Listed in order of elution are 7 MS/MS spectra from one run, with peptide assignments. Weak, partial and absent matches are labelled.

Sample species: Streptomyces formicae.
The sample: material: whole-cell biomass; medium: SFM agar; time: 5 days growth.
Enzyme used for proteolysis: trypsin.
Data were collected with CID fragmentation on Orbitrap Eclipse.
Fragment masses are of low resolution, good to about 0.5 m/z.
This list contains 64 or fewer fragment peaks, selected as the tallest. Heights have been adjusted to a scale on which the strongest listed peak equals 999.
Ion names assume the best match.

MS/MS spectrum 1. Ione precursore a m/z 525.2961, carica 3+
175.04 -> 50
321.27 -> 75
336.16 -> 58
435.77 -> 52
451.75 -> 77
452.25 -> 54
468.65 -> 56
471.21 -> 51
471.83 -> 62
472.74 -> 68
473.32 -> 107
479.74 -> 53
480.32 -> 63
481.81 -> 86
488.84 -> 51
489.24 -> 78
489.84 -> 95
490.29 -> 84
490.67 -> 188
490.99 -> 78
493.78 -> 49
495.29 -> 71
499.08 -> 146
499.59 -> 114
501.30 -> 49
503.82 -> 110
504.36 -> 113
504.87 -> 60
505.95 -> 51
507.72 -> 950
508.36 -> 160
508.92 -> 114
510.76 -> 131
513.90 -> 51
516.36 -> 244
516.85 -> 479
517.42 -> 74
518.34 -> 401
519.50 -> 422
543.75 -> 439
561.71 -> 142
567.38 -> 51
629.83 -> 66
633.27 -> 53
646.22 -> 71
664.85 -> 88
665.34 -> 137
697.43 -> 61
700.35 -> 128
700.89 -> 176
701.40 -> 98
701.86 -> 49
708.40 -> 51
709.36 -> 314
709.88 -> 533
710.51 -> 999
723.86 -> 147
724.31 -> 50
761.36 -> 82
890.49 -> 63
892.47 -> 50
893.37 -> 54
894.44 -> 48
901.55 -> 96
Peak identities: no assignments
Candidates: unassigned
Measured neutral mass: 1572.866 Da

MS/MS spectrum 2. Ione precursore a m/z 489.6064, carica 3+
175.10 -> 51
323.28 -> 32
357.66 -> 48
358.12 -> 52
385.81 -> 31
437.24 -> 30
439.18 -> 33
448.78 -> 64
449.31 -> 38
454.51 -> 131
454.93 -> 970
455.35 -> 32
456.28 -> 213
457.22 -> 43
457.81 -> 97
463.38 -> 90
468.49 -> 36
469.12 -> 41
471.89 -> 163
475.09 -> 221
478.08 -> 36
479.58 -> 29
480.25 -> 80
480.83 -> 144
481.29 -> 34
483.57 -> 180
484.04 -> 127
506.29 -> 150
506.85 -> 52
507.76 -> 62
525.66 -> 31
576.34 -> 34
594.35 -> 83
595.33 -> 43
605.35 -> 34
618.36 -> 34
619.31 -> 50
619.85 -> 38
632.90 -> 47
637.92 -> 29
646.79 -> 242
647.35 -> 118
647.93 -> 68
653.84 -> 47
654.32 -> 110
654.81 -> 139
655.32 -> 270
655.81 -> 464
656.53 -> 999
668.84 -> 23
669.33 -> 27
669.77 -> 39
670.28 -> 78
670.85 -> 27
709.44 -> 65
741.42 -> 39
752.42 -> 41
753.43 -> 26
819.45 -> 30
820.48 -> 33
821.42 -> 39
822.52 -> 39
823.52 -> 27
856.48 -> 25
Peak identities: no assignments
Candidates: no reliable match
Measured neutral mass: 1465.797 Da

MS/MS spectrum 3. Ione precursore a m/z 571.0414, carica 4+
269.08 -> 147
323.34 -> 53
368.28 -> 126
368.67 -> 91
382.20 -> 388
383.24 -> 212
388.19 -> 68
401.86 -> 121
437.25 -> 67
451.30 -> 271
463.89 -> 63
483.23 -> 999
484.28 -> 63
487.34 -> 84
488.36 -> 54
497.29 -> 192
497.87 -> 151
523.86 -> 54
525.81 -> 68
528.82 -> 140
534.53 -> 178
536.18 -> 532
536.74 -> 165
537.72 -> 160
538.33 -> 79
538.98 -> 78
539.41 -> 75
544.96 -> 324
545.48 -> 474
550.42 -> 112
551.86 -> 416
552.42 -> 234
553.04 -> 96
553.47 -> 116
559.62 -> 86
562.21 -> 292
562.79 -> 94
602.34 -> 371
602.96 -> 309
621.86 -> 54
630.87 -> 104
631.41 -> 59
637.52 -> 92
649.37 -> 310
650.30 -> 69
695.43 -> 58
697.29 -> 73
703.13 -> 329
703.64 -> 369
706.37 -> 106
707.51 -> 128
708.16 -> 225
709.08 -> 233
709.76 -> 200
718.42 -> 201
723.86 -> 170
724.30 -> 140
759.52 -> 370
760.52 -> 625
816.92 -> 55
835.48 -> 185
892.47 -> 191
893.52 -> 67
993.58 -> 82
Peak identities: no assignments
Candidates: no peptide assigned
Measured neutral mass: 2280.136 Da

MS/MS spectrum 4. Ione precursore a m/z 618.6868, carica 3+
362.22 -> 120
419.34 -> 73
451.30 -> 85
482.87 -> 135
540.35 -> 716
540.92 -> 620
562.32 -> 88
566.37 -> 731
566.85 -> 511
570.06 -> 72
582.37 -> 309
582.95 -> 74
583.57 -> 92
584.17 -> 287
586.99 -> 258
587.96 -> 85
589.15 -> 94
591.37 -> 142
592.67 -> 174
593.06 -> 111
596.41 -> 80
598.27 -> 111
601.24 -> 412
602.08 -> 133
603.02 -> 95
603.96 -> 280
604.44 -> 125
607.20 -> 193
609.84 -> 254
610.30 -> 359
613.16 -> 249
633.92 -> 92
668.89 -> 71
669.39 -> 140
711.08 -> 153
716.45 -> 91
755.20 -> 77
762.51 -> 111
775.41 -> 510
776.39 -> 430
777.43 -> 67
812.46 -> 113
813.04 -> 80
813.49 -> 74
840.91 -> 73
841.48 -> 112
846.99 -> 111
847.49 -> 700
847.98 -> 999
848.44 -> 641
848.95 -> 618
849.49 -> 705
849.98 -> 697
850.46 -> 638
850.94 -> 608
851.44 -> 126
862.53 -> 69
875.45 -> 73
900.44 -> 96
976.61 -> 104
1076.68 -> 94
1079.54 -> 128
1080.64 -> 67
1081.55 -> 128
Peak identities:
  589.15 y6
  775.41 y7 +W
  482.87 b3 2+ +[+304.2071]-K[+304.2071]VQ
  1079.54 b4 +D
  540.35 b4 2+
  669.39 b6 2+ +WA
  755.20 b8 2+ +TA
  812.46 b9 2+ +N
  840.91 b10 2+ +G
  1080.64 b4 13C
Candidates:
#1 [+304.2071]-K[+304.2071]VQDWATANGR	40%
Measured neutral mass: 1853.039 Da

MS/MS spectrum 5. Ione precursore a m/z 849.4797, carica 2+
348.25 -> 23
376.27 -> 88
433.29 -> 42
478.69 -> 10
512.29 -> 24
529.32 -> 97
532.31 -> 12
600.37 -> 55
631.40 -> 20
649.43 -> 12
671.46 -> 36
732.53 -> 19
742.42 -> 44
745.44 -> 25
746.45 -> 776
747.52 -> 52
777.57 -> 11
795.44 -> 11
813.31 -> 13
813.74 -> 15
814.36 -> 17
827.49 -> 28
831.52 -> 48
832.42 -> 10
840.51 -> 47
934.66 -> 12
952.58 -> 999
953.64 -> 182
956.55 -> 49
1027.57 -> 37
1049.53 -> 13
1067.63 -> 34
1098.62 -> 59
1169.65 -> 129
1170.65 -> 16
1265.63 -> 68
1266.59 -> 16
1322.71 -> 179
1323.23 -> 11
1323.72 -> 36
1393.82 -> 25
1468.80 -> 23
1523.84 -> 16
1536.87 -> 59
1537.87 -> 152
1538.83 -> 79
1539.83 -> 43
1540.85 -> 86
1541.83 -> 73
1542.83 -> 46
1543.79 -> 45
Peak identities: no assignments
Candidates: no reliable match
Measured neutral mass: 1696.945 Da

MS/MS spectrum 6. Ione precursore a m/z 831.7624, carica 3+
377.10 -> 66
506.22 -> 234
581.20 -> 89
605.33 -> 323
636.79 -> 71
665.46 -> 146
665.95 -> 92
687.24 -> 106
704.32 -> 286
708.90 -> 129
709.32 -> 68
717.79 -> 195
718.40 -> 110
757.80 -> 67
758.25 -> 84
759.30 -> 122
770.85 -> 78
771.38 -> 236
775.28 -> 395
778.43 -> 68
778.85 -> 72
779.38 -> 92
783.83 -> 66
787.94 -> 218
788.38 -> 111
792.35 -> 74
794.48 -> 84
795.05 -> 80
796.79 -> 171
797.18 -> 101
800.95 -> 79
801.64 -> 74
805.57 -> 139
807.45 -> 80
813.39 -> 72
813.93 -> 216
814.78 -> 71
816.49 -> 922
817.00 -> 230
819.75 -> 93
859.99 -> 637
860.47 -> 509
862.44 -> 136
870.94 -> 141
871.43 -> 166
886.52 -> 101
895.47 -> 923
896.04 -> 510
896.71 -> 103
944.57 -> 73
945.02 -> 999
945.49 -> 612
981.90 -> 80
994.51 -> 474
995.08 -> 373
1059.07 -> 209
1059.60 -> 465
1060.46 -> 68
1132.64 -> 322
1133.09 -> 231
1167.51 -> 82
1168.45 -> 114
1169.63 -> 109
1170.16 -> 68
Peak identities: no assignments
Candidates: not identified
Measured neutral mass: 2492.265 Da

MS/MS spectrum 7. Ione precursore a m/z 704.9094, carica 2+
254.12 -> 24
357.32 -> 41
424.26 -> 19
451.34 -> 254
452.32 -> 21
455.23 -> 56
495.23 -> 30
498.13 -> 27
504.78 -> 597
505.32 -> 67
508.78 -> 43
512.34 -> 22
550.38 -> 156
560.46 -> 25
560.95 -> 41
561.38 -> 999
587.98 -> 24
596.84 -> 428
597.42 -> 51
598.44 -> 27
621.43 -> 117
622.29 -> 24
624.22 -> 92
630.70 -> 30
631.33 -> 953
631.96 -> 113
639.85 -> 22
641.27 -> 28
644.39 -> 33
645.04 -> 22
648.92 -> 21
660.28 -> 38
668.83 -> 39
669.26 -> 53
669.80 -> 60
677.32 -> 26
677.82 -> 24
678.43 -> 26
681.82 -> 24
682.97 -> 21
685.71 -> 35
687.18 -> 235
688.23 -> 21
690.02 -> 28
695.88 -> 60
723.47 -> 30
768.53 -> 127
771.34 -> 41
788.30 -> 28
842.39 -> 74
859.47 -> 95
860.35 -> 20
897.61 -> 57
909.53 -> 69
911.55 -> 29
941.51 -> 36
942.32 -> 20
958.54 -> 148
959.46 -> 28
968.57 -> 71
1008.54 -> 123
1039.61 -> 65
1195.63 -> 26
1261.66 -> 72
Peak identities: no assignments
Candidates: unassigned
Measured neutral mass: 1407.804 Da